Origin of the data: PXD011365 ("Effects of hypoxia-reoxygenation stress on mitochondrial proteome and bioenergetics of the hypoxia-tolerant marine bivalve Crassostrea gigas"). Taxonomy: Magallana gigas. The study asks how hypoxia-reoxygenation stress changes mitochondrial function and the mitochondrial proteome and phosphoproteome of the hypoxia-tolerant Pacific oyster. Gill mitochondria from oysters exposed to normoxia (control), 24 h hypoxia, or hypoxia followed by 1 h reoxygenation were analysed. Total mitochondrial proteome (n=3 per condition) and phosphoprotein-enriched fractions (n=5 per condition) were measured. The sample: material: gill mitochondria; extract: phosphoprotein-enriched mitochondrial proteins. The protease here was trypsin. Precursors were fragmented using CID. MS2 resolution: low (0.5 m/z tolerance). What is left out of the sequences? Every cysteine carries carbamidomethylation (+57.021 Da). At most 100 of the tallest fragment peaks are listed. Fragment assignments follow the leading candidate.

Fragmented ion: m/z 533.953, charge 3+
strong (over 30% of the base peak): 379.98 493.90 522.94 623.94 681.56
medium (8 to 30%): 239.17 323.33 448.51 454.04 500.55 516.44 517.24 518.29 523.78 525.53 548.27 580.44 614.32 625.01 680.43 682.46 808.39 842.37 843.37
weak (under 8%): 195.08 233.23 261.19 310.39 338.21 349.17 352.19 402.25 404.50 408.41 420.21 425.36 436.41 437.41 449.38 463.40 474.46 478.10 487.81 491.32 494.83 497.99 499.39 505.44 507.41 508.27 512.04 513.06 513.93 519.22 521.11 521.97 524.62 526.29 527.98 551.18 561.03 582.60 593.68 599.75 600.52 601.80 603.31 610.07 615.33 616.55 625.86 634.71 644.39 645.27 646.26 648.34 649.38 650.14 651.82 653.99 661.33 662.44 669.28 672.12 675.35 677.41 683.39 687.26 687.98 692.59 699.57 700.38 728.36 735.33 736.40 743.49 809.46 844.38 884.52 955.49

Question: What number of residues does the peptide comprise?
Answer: Residues: 13.

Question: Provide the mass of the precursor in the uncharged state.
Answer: (m/z − 1.00728) × 3 = 1598.837 Da.

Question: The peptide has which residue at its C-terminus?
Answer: R, that is, arginine.

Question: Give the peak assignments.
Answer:
402.25 → y3 +QVR
517.24 → y4 +D
645.27 → y5 +K
323.33 → y5(2+)
379.98 → y6(2+) +I
493.90 → y8(2+) +LD
681.56 → y11(2+) +LFD
500.55 → y12(3+) +H
239.17 → b2 +TH
352.19 → b3 +L
614.32 → b5 +FD
842.37 → b7 +LD
955.49 → b8 +I
615.33 → b5 M+1
843.37 → b7 M+1

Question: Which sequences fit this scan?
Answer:
1. THLFDLDIKDQVR, 0.99

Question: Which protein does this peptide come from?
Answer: Bis(5'-adenosyl)-triphosphatase (A0A8W8LRK2), residues 151 to 163 (other genes whose proteins hold it: 2).

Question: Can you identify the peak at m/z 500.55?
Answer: m/z 500.55 is labelled y12(3+), which refers to the last 12 residues (HLFDLDIKDQVR), charge 3+.

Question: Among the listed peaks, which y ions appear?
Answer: y3, y4, y5, y6, y8, y11 and y12.

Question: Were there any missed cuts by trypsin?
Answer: The missed-cleavage count is 1, with no cut after K9.